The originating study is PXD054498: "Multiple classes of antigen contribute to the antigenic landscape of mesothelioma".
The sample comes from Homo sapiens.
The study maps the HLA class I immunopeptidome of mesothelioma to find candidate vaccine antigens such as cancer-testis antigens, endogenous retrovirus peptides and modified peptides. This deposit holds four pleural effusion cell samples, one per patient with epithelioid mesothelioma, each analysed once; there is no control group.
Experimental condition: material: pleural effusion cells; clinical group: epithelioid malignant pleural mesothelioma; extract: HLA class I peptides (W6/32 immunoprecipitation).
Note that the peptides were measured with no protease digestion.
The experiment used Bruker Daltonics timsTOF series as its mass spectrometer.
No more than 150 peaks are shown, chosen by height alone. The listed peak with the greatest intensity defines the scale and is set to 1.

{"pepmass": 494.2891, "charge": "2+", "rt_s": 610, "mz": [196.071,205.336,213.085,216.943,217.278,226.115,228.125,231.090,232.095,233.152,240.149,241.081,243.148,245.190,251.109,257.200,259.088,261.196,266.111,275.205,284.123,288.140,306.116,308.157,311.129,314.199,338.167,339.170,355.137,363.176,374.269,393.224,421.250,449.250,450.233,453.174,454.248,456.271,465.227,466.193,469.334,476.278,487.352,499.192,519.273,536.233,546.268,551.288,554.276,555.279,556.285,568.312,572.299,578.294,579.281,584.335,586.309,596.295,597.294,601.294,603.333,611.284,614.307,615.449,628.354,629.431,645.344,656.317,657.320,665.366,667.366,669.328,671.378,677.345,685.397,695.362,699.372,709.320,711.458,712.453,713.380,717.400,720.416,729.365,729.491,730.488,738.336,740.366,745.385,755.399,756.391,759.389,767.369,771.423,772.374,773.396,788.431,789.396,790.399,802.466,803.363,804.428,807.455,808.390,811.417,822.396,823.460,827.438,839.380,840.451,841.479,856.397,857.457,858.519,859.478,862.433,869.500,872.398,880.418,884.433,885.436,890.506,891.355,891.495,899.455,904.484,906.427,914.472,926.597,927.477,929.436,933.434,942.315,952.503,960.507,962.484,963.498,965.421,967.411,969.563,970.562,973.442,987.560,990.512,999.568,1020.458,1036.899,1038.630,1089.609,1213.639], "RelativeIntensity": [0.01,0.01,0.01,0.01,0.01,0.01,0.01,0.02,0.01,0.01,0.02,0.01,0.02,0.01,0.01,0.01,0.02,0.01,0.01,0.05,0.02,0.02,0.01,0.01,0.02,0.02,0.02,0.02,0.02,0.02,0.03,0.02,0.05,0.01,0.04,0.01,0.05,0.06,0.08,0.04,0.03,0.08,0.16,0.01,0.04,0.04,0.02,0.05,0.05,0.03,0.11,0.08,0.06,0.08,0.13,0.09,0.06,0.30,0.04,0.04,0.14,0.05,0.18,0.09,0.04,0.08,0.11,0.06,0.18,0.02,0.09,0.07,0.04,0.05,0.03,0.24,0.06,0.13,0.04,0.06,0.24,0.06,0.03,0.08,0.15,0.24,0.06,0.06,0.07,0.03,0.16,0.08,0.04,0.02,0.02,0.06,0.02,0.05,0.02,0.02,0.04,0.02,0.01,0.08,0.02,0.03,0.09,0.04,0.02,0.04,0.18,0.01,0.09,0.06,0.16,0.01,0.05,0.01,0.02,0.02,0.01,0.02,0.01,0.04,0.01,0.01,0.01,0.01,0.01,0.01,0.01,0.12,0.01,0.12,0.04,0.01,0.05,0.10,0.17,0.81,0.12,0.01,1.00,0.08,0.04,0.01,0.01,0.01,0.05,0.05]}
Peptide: EENKLVKK, almost certain, 99%
Elemental formula: C43H78N12O14
Error: -12.5 ppm
Matched intensity: 32%
Protein's organism: Homo sapiens
Residues whose order the peaks leave open: none
Peak identities:
275.205,y2 +KK
374.269,y3 +V
487.352,y4 +L
615.449,y5 +K
729.491,y6 +N
858.519,y7 +E
259.088,b2 +EE
251.109,b4^2 +NK
614.307,b5 +L
713.380,b6 +V
841.479,b7 +K
421.250,b7^2
712.453,y6-17
241.081,b2-18
596.295,b5-18
695.362,b6-18
823.460,b7-18
231.090,a2
586.309,a5
987.560,parent
232.095,a2+i
597.294,b5-18+i